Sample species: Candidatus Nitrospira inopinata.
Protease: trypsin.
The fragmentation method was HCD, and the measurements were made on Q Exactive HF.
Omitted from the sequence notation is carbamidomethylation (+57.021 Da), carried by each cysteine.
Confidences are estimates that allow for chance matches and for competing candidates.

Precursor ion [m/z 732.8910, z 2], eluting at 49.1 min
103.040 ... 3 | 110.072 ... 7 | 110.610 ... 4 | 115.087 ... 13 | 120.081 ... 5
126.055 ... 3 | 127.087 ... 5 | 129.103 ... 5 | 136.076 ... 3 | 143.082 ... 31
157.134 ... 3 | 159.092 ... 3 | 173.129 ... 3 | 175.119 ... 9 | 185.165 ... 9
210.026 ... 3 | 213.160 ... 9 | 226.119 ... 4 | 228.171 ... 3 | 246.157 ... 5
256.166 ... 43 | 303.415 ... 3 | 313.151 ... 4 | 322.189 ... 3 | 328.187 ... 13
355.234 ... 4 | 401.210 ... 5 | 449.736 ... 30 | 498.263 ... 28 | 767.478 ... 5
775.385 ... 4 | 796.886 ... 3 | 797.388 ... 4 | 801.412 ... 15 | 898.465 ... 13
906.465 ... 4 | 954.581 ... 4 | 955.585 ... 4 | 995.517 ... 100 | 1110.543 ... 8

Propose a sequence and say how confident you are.
[+43.0058]-VLVDPPPVTEEAR
How sure: strong

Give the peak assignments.
a1: 115.087
b1: 143.082
y1: 175.119
internal LV-CO: 185.165
internal LV: 213.160
a2: 228.171
y2: 246.157
b2: 256.166
internal LVD: 328.187
b3: 355.234
y7 2+: 401.210
y8 2+: 449.736
y9 2+: 498.263
y7: 801.412
y8: 898.465
y9: 995.517
y10: 1110.543

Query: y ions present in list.
y1, y2, y7, y8, y9 and y10.

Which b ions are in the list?
b1, b2 and b3.